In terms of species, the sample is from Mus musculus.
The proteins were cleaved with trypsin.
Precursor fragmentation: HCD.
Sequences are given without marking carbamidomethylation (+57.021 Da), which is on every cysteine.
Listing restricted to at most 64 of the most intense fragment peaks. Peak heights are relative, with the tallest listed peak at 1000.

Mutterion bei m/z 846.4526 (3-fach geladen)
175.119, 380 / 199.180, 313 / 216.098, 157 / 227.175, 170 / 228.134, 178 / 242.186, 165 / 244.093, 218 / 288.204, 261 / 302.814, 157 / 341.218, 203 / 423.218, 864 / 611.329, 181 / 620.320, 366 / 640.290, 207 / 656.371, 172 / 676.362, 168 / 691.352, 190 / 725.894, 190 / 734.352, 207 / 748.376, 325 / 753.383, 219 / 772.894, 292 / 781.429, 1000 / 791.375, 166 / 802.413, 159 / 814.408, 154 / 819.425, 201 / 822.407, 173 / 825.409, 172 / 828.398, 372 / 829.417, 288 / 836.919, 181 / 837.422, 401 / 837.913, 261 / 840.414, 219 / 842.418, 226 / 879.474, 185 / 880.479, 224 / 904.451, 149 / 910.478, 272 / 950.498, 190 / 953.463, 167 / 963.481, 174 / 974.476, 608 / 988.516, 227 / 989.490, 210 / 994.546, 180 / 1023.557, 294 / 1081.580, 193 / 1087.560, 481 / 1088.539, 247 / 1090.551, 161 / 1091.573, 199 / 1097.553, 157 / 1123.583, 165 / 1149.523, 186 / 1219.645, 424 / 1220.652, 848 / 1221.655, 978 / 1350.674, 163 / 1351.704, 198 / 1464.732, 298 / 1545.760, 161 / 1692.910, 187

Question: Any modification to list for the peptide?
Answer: Yes, record oxidation on M23.

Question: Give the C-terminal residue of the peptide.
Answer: Arginine, R.

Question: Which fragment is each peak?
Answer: 175.12: y1, 620.32: y6, 691.35: y7, 748.38: y8, 423.22: y9(2+), 974.48: y10, 1087.56: y11, 242.19: b2, 994.55: b9, 1081.58: b10, 1351.70: b13, 676.36: b13(2+), 725.89: b14(2+), 1692.91: b16, 1023.56: b21(2+), 781.43: y9-CH4SO, 828.40: y9-NH3, 910.48: y10-CH4SO, 1219.65: b12-H2O, 1220.65: b12-NH3, 950.50: b19-H2O(2+), 228.13: internal GAV, 640.29: internal PEQLGD, 1221.66: b12-NH3 M+1

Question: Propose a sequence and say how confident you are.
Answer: LKPEQLGDISVGNVLEPGAGAVM[+15.9949]AR (0.99)

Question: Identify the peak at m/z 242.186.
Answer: The annotation at m/z 242.186 is b2, which stands for the first 2 residues (LK), charge 1+.